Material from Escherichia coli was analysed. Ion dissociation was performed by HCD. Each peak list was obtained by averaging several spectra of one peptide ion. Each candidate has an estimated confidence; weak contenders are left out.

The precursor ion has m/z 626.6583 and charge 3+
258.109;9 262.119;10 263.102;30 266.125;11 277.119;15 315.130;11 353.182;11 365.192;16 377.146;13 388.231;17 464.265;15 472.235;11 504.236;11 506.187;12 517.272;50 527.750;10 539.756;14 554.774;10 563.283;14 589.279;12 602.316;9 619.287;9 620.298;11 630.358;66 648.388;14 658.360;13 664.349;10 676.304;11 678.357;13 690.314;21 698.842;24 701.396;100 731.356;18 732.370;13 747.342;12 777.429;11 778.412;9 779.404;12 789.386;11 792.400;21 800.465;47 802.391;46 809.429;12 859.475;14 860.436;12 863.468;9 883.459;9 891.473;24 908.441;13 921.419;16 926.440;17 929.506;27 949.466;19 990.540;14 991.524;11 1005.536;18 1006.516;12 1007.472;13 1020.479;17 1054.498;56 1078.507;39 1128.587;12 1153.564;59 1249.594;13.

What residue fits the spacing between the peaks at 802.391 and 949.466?
The two peaks differ by 147.075; this matches phenylalanine (F), residue mass 147.068.

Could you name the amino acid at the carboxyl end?
That is arginine (R).

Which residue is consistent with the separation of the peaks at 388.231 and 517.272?
Observed 129.041, residue mass 129.043, matched to glutamate (E).

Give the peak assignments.
388.231 (y3), 517.272 (y4), 630.358 (y5), 701.396 (y6), 800.465 (y7), 929.506 (y8), 602.316 (b6), 731.356 (b7), 802.391 (b8), 949.466 (b9), 1078.507 (b10), 539.756 (b10 2+), 732.370 (b7 isotope)

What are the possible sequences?
SGKSELEAFEVALENVR
Confidence in the match: 0.99
Next best: none close

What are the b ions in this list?
b6, b7, b8, b9 and b10.